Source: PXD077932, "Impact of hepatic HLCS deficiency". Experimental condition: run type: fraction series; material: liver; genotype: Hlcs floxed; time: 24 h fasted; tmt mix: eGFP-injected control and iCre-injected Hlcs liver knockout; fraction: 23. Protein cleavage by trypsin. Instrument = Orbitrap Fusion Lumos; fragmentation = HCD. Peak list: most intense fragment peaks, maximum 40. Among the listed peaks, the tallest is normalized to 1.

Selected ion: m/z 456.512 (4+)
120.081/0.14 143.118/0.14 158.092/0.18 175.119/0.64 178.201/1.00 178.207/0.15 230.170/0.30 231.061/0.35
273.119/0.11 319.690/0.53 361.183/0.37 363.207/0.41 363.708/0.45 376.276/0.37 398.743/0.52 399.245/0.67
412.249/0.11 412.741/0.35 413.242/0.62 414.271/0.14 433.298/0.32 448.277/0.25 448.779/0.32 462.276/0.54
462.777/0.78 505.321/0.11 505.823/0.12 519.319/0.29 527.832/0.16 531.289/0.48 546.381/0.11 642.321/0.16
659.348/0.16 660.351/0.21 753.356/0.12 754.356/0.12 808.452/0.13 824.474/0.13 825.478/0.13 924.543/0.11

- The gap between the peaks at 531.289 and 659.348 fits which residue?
  Peak-to-peak difference 128.059; matches glutamine (Q), residue mass 128.059.

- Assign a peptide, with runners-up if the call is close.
  #1 RRPLDSVVLQQGLADR	99%

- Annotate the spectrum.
  158.092,y1-NH3
175.119,y1
273.119,y2-NH3
319.690,b5++
361.183,y3
363.207,b6++
412.741,b7++
462.276,b8++
531.289,y5
642.321,y6-NH3
659.348,y6
824.474,b7
825.478,b7 iso1

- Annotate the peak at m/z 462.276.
  m/z 462.276 is due to b8++, that is, the first 8 residues (RRPLDSVV), charge 2+.

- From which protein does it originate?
  Mitochondrial chaperone BCS1 (Bcs1l, Q9CZP5), residues 185 to 200.